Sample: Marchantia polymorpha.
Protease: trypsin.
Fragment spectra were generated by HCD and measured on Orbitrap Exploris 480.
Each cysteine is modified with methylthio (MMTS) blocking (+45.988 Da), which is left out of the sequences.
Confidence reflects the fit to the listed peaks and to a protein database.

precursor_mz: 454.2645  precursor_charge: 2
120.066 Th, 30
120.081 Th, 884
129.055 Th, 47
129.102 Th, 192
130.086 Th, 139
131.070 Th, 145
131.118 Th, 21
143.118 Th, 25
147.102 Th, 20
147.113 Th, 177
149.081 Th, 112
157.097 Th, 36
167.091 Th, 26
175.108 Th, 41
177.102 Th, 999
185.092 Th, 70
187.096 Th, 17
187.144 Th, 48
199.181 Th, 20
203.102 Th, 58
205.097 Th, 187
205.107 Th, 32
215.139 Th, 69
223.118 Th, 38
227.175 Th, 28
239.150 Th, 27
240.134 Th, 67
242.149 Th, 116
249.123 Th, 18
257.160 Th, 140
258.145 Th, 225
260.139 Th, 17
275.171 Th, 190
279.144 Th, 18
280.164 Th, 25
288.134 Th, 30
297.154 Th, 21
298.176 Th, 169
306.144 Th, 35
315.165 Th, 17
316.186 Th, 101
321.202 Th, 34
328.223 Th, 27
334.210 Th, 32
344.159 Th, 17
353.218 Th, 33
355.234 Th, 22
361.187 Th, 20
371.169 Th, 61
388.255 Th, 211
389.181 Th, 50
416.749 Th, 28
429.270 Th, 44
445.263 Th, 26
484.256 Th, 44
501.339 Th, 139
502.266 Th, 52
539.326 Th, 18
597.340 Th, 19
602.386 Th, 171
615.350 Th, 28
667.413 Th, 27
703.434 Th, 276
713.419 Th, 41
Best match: GFTTIIQK
Confidence in the match: secure
Not ruled out: none in contention
Modifications: none
Calculated mass: 906.5175 Da
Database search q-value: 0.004
Organism: Marchantia polymorpha
Residues the ladder does not order: G1-F2
Peaks accounted for: 147.113 y1; 275.171 y2; 388.255 y3; 501.339 y4; 602.386 y5; 703.434 y6; 205.097 b2; 306.144 b3; 129.102 y1-18; 130.086 y1-17; 257.160 y2-18; 258.145 y2-17; 416.749 y7-18^2+; 288.134 b3-18; 389.181 b4-18; 502.266 b5-18; 615.350 b6-18; 177.102 a2; 445.263 parent-18^2+; 175.108 internal-TT-28; 185.092 internal-TT-18; 187.144 internal-TI-28; 199.181 internal-II-28; 203.102 internal-TT; 215.139 internal-TI; 227.175 internal-II; 242.149 internal-IQ; 249.123 internal-FT; 298.176 internal-TTI-18; 316.186 internal-TTI; 328.223 internal-TII; 355.234 internal-IIQ; 429.270 internal-TTII; 120.081 immonium F